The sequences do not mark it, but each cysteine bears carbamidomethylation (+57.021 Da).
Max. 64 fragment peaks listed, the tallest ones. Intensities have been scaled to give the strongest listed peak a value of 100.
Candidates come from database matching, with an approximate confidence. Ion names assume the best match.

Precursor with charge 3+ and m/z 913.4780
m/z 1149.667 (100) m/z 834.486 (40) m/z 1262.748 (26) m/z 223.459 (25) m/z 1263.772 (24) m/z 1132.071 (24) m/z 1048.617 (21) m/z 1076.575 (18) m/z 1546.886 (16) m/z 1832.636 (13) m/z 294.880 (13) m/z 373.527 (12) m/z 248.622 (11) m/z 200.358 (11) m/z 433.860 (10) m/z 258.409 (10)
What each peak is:
ion	m/z
y7	834.486
y9	1048.617
y10	1149.667
y11	1262.748
y14	1546.886
Rank 1: VSSWQEQEAFGNIITTLSMLSLKR - 0.60

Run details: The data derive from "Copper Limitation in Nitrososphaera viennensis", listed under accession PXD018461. Origin (species): Nitrososphaera viennensis EN76. Sample details: strain: EN76; material: cells; treatment: copper limitation (TETA chelator); time: 13 days; extract: TRIzol protein extract. The peptides result from digestion with trypsin. What were the spectra measured on? Q Exactive Plus. The software merged each recognised isotope cluster into one peak at charge 1.